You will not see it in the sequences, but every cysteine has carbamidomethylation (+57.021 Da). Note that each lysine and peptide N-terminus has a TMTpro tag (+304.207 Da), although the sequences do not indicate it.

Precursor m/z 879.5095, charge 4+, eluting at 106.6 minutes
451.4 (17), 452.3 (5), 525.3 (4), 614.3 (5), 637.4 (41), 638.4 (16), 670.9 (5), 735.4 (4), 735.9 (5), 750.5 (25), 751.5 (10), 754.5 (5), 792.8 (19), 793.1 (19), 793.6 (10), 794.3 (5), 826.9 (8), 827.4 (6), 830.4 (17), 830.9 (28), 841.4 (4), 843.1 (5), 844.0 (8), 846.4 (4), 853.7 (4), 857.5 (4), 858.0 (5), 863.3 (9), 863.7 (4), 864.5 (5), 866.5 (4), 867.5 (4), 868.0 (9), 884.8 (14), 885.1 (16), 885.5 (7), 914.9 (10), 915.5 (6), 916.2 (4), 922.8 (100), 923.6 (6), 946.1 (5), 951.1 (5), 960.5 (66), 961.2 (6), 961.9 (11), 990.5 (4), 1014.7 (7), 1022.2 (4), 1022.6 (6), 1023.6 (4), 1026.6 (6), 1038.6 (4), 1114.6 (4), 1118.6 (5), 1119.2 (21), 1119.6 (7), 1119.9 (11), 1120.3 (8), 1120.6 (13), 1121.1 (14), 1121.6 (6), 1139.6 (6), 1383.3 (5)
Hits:
- EKLTFLEEDDKDLYILWK, firm
Chemical formula: C140[13C]28H264N26[15N]8O45 | Precursor mass error: -0.8 ppm | Explained intensity: 54% | Backbone bonds with an ion: 9 of 17 | Protein: Dipeptidyl peptidase 3 (DPP3, G7NC55) | Species: Macaca mulatta | Measured neutral mass: 3514.009 Da | Stretches of unproven order: E1-K2, L3-D9, K11-D12
Identified fragments:
451.4 y1
637.4 y2
750.5 y3
863.3 y4
1026.6 y5
1139.6 y6
866.5 b2
857.5 b9++
914.9 b10++
793.1 b12+++
830.9 b13+++
885.1 b14+++
1383.3 b15++
922.8 b15+++
960.5 b16+++
452.3 y1 13C
638.4 y2 13C
751.5 y3 13C

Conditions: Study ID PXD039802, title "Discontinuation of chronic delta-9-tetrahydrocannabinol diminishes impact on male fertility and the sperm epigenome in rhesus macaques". The sample was prepared from Macaca mulatta. Recorded for this sample: run type: fraction series; material: seminal fluid; mixed conditions: pre-THC, moderate THC, heavy THC and post-discontinuation samples plus pooled reference. Digestion was done with trypsin. Acquisition instrument: Orbitrap Fusion. Low-resolution MS/MS; allow 0.5 m/z on fragment masses.